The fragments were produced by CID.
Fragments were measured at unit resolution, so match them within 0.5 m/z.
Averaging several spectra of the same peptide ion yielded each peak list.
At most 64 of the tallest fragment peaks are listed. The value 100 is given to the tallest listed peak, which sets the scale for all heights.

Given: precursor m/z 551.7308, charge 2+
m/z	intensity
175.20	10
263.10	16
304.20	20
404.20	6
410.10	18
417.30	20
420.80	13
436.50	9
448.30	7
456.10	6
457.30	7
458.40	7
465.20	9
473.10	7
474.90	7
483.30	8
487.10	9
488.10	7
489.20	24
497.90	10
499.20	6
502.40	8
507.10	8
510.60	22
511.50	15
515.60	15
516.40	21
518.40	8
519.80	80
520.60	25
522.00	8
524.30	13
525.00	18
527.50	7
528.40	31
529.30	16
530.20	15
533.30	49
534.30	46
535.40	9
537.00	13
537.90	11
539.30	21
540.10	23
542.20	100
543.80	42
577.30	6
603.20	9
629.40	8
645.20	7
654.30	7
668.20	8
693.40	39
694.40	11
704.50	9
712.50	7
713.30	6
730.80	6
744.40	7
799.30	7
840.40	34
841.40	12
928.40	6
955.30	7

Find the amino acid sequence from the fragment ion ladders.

The precursor appears at m/z 551.7308 with charge 2+; its neutral mass is 1101.447 Da.

y ladder as read from the C-terminus, with water plus a proton (19.018) as the base:
y1 175.20: +156.18 = R
y2 304.20: +129.00 = E
y3 417.30: +113.10 = L/I
y5 693.40: +276.10 = tentatively E + F, or E + M(+15.99), or L/I + Y, order unknown
y6 840.40: +147.00 = F
y7 955.30: +114.90 = D
Last y -> MH+ (whole peptide): 147.15 = maybe F, or M(+15.99)

b series, read from the N-terminus, starting from a proton (1.007):
b2 263.10: +262.09 = tentatively D + F, or D + M(+15.99), or M + M, or V + Y, order unknown
b3 410.10: +147.00 = F
b ion 799.30: +389.20 = unidentified residues
b ion 928.40: +129.10 = E
Last b ion to MH+ minus water: 156.04 = R

The steps fix [gap 147.15]DF[gap 276.10]LER, where a mass stands for residues that they leave open. L = Leu or Ile.

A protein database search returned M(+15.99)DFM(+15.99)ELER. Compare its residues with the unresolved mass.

M(+15.99) accounts for the 147.15 gap (calc. 147.035).
M(+15.99)E accounts for the 276.10 gap (calc. 276.078).
The whole peptide comes to 1101.447 Da, against 1101.447 measured.

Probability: 0.99
Labelled peaks:
- 175.20: y1
- 263.10: b2
- 304.20: y2
- 410.10: b3
- 417.30: y3
- 420.80: y6 2+
- 668.20: b5-H2O
- 693.40: y5
- 694.40: y5 isotope
- 799.30: b6
- 840.40: y6
- 841.40: y6 isotope
- 928.40: b7
- 955.30: y7